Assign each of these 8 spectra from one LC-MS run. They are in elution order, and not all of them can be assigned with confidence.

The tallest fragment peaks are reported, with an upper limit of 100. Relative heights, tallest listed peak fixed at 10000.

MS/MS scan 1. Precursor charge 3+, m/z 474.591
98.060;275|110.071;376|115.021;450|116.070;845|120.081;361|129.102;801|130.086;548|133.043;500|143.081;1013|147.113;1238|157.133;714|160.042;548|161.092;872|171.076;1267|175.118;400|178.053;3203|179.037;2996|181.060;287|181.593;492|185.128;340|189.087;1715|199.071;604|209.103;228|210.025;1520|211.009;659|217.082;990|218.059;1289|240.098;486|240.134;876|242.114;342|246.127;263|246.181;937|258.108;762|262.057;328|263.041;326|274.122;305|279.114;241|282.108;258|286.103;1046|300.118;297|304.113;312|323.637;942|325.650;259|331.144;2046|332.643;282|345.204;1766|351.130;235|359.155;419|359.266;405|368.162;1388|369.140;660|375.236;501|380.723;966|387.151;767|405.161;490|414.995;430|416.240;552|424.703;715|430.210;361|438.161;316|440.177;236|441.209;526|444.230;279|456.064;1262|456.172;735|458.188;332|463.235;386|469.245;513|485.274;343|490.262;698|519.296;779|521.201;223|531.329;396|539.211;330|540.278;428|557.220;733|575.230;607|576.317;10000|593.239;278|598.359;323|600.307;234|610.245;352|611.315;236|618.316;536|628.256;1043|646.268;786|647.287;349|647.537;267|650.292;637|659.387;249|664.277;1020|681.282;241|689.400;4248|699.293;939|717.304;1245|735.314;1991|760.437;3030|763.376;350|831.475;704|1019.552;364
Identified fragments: 175.118 = y1 | 490.262 = y4 | 650.292 = y5 | 325.650 = y5++ | 763.376 = y6 | 375.236 = b3 | 531.329 = b5 | 659.387 = b6 | 120.081 = immonium F | 133.043 = immonium C(cam)
Peptide: KFVGVQLC(+57.02)N(+0.98)SLR (60%)

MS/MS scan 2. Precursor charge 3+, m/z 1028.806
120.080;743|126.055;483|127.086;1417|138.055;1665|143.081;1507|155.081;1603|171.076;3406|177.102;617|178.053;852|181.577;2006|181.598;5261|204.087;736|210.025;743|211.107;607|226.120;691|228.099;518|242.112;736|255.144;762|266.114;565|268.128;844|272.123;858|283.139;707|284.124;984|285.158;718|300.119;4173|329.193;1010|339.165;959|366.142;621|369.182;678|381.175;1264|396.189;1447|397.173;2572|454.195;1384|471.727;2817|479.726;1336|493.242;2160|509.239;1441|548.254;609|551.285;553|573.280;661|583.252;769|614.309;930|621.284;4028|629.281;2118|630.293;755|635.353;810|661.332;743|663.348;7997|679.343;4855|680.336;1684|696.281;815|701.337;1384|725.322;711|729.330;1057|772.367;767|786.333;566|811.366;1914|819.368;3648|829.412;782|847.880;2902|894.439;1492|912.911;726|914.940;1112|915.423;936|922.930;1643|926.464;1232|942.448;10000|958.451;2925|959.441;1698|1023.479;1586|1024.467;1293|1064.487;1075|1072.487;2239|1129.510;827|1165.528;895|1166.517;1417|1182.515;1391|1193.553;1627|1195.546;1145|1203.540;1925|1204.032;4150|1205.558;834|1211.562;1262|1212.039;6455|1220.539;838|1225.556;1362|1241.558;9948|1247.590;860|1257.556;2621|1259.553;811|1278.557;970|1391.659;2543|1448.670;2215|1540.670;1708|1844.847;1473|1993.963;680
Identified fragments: 329.193 = y3 | 614.309 = y6 | 701.337 = y7 | 942.448 = y10 | 471.727 = y10++ | 1241.558 = y13 | 621.284 = y13++ | 1540.670 = y16 | 819.368 = y17++ | 847.880 = y18++ | 1203.540 = y25++ | 551.285 = b6 | 679.343 = b8 | 255.144 = y2-NH3 | 1448.670 = y31-H2O++ | 661.332 = b8-H2O | 226.120 = internal GAP | 242.112 = internal P(+15.99)GA | 268.128 = internal P(+15.99)GP | 283.139 = internal GPQ | 300.119 = internal P(+15.99)GE | 339.165 = internal PP(+15.99)GA | 381.175 = internal P(+15.99)GPP(+15.99) | 396.189 = internal QGPP(+15.99) | 397.173 = internal PP(+15.99)GE | 493.242 = internal PP(+15.99)GAPG | 509.239 = internal P(+15.99)GPP(+15.99)GA | 120.080 = immonium F | 1204.032 = y25++ 13C
Peptide: GLP(+15.99)GPP(+15.99)GAPGPQGFQGPP(+15.99)GEP(+15.99)GEP(+15.99)GASGPMGPR (35%)

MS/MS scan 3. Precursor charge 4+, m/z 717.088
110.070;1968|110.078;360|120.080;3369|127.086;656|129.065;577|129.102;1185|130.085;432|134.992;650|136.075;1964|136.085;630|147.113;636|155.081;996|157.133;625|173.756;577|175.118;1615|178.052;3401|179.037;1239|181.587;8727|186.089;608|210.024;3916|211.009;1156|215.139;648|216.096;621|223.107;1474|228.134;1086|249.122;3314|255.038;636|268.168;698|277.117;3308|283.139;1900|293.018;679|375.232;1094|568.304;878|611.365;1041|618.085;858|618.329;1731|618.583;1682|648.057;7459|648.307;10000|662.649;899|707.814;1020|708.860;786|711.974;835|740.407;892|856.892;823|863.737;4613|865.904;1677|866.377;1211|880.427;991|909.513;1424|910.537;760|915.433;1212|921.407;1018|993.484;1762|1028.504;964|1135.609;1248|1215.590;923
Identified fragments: 175.118 = y1 | 375.232 = y3 | 611.365 = y5 | 740.407 = y6 | 1215.590 = y10 | 865.904 = y14++ | 915.433 = y15++ | 993.484 = y17++ | 662.649 = y17+++ | 863.737 = y23+++ | 648.057 = y23++++ | 277.117 = b2 | 856.892 = y14-H2O++ | 249.122 = a2 | 228.134 = internal AGV | 283.139 = internal PGQ | 110.070 = immonium H | 120.080 = immonium F | 136.075 = immonium Y | 648.307 = y23++++ 13C
Peptide: FEPGQSYAGVVQYSHSQ(+0.98)MQEHVSLR (40%); or FEPGQSYAGVVQYSHSQMQ(+0.98)EHVSLR (40%); or FEPGQSYAGVVQ(+0.98)YSHSQMQEHVSLR (5%)
The fragments leave the site open.

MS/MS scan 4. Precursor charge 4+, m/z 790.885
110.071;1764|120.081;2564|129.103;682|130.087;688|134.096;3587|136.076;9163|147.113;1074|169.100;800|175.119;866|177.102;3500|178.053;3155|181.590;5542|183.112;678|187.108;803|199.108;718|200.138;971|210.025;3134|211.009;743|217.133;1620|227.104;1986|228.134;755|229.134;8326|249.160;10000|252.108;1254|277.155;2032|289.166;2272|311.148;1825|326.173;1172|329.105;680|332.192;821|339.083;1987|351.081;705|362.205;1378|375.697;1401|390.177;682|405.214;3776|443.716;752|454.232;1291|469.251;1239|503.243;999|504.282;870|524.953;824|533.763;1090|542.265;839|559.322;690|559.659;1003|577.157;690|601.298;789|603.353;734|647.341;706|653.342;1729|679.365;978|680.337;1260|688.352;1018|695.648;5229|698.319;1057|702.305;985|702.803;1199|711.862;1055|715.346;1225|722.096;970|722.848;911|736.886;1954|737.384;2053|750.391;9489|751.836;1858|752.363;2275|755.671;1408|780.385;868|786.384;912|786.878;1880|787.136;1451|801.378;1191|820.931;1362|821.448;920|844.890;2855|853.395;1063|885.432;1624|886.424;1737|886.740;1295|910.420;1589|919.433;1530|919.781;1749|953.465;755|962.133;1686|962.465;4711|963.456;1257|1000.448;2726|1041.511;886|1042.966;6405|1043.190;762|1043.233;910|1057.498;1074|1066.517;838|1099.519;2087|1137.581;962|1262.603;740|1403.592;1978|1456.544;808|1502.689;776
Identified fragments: 147.113 = y1 | 362.205 = y3 | 653.342 = y6 | 750.391 = y7 | 375.697 = y7++ | 910.420 = y8 | 1057.498 = y9 | 1403.592 = y13 | 702.305 = y13++ | 1502.689 = y14 | 751.836 = y14++ | 801.378 = y15++ | 844.890 = y16++ | 601.298 = y17+++ | 853.395 = y23+++ | 886.424 = y24+++ | 919.433 = y25+++ | 962.133 = y26+++ | 277.155 = b2 | 405.214 = b3 | 504.282 = b4 | 603.353 = b5 | 680.337 = b11++ | 736.886 = b12++ | 780.385 = b13++ | 129.103 = y1-H2O | 130.087 = y1-NH3 | 820.931 = b14-H2O++ | 249.160 = a2 | 786.384 = prec-H2O++++ | 110.071 = immonium H | 120.081 = immonium F | 136.076 = immonium Y | 702.803 = y13++ 13C | 737.384 = b12++ 13C | 962.465 = y26+++ 13C
Peptide: YIQVVYLHN(+0.98)NNISVVGSSDFC(+57.02)PPGHNTK (40%); or YIQVVYLHNN(+0.98)NISVVGSSDFC(+57.02)PPGHNTK (30%); or YIQVVYLHNNN(+0.98)ISVVGSSDFC(+57.02)PPGHNTK (30%)
The fragments leave the site open.

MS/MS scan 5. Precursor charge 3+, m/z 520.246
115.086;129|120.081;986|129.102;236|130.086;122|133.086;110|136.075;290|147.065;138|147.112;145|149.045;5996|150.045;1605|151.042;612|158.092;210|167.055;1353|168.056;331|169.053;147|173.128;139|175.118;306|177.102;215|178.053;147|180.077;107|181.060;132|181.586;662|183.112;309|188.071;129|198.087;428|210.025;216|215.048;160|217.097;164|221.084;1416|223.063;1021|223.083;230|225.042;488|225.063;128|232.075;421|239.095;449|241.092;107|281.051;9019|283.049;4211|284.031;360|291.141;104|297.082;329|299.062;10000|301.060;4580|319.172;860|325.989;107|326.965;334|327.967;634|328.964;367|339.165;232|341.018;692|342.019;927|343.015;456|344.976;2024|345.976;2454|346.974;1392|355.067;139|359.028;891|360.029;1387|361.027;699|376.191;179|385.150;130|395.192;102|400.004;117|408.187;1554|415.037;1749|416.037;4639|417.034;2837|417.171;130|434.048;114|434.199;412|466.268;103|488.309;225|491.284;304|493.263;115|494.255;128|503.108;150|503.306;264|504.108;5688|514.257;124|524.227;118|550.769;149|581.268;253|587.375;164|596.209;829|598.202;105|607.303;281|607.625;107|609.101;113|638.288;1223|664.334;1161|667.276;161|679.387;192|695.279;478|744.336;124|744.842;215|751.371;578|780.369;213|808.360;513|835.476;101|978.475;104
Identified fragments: 175.118 = y1 | 319.172 = y3 | 434.199 = y4 | 581.268 = y5 | 291.141 = y5++ | 638.288 = y6 | 751.371 = y7 | 376.191 = y7++ | 550.769 = y10++ | 607.303 = y11++ | 664.334 = y12++ | 232.075 = b2 | 596.209 = b5 | 695.279 = b6 | 808.360 = b7 | 978.475 = b9 | 158.092 = y1-NH3 | 417.171 = y4-NH3 | 780.369 = a7 | 120.081 = immonium F
Peptide: AC(+57.02)NLDVILGFDGSR, carrying a sodium ion in place of a proton (+21.982 Da) at an undetermined site (40%)

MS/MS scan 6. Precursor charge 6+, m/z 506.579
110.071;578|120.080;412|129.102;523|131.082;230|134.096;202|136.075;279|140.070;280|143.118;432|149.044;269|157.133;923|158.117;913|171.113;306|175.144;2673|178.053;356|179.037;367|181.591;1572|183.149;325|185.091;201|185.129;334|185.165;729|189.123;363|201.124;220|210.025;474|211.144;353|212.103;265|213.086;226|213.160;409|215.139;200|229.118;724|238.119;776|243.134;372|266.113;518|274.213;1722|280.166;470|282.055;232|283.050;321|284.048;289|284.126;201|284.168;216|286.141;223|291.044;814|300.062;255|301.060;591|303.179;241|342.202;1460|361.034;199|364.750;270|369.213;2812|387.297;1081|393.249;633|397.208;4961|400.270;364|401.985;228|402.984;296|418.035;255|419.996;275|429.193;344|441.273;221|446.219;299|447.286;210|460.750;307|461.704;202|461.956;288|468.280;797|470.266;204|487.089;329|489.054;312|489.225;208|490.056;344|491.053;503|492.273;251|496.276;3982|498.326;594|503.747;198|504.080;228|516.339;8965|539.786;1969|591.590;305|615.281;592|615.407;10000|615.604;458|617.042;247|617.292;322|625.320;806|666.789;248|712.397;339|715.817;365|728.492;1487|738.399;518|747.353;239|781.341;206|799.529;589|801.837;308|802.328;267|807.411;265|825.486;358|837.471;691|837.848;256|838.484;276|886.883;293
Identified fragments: 284.168 = y2 | 492.273 = y4 | 303.179 = y5++ | 807.411 = y7 | 460.750 = y8++ | 496.276 = y9++ | 539.786 = y10++ | 171.113 = b2 | 286.141 = b3 | 470.266 = b5 | 715.817 = b14++ | 781.341 = b15++ | 886.883 = b17++ | 129.102 = y1-H2O | 143.118 = a2 | 503.747 = prec-NH3^6 | 110.071 = immonium H
Peptide: VADALTNAVAHVDDMPNALSALSDLHAHK with a calcium ion in place of two protons (+37.947 Da) (unlocalised) (40%)

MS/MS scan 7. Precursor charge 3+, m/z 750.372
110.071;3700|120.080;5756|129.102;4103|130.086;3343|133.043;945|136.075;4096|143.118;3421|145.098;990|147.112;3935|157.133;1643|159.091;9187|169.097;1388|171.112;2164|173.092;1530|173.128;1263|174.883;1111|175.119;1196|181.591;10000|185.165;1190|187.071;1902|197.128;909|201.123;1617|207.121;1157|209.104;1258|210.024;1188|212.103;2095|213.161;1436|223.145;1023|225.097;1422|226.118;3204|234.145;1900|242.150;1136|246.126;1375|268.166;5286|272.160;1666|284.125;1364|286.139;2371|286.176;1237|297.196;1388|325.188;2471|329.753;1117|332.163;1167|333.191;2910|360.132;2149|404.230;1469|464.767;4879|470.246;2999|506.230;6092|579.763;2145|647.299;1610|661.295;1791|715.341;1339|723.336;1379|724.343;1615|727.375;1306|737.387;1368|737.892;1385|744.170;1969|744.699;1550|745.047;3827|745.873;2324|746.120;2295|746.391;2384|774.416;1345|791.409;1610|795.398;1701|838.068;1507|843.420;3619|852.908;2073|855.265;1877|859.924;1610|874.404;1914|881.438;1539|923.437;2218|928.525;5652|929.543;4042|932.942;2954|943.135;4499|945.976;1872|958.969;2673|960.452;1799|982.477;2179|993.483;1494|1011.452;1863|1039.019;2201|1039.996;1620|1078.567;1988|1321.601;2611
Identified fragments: 147.112 = y1 | 333.191 = y2 | 404.230 = y3 | 928.525 = y9 | 464.767 = y9++ | 852.908 = y15++ | 932.942 = y16++ | 982.477 = y17++ | 1039.019 = y18++ | 173.092 = b2 | 286.176 = b3 | 1011.452 = b9 | 1321.601 = b11 | 129.102 = y1-H2O | 130.086 = y1-NH3 | 268.166 = b3-H2O | 145.098 = a2 | 744.699 = prec-NH3+++ | 226.118 = internal PGA | 272.160 = internal AVT | 325.188 = internal PGAV | 120.080 = immonium F | 133.043 = immonium C(cam) | 136.075 = immonium Y | 159.091 = immonium W
Peptide: ATLVC(+57.02)LISDFYPGAVTVAWK with a calcium ion in place of two protons (+37.947 Da) (unlocalised) (40%)

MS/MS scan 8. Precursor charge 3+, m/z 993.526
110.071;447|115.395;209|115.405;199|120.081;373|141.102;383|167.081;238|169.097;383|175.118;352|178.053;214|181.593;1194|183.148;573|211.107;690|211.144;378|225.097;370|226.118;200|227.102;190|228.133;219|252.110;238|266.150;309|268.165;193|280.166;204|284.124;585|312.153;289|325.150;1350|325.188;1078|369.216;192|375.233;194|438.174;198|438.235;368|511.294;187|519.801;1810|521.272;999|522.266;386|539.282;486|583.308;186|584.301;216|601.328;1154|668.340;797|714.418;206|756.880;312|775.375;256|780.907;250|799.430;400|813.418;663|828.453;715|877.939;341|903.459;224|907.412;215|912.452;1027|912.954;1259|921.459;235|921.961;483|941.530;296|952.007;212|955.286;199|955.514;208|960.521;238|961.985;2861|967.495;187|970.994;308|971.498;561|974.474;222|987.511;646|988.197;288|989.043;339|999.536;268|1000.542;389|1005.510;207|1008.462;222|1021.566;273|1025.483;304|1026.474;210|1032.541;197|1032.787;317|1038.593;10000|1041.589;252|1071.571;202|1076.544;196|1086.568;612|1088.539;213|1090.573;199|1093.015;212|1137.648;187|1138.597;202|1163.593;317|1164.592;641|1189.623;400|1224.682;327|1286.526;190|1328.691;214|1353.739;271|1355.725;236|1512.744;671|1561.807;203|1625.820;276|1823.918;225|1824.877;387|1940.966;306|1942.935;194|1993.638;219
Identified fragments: 175.118 = y1 | 375.233 = y3 | 601.328 = y5 | 714.418 = y6 | 828.453 = y7 | 941.530 = y8 | 1038.593 = y9 | 519.801 = y9++ | 1137.648 = y10 | 1224.682 = y11 | 1353.739 = y12 | 1090.573 = y19++ | 228.133 = b2 | 325.150 = b3 | 438.235 = b4 | 539.282 = b5 | 799.430 = b7 | 1512.744 = b13 | 756.880 = b13++ | 1625.820 = b14 | 813.418 = b14++ | 877.939 = b15++ | 921.459 = b16++ | 1940.966 = b17 | 970.994 = b17++ | 1189.623 = b21++ | 584.301 = y5-NH3 | 1021.566 = y9-NH3 | 511.294 = y9-NH3++ | 1000.542 = y18-NH3++ | 1138.597 = y20-NH3++ | 211.107 = b2-NH3 | 521.272 = b5-H2O | 668.340 = b6-H2O | 1823.918 = b16-H2O | 1824.877 = b16-NH3 | 912.452 = b16-H2O++ | 912.954 = b16-NH3++ | 961.985 = b17-H2O++ | 987.511 = prec-H2O+++ | 183.148 = internal PL-CO | 211.144 = internal PL | 227.102 = internal PE | 252.110 = internal HN | 312.153 = internal N(-17.03)LT | 325.188 = internal PLN | 438.174 = internal DHNA | 110.071 = immonium H | 120.081 = immonium F | 921.961 = b16++ 13C | 971.498 = b17++ 13C
Peptide: LNN(-17.03)LTFLYLDHNALESVPLNLPESLR (50%); or LN(-17.03)NLTFLYLDHNALESVPLNLPESLR (20%)
The fragments leave the site open.

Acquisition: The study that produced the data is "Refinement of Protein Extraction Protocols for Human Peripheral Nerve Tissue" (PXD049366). Organism: Homo sapiens. Conditions of this sample: material: sural nerve tissue, fresh frozen; extract: RIPA buffer then 8 M urea, Bullet Blender; dose: 600 µg tissue. The protein sample was treated with trypsin for digestion. Spectra were recorded on Orbitrap Eclipse using HCD fragmentation.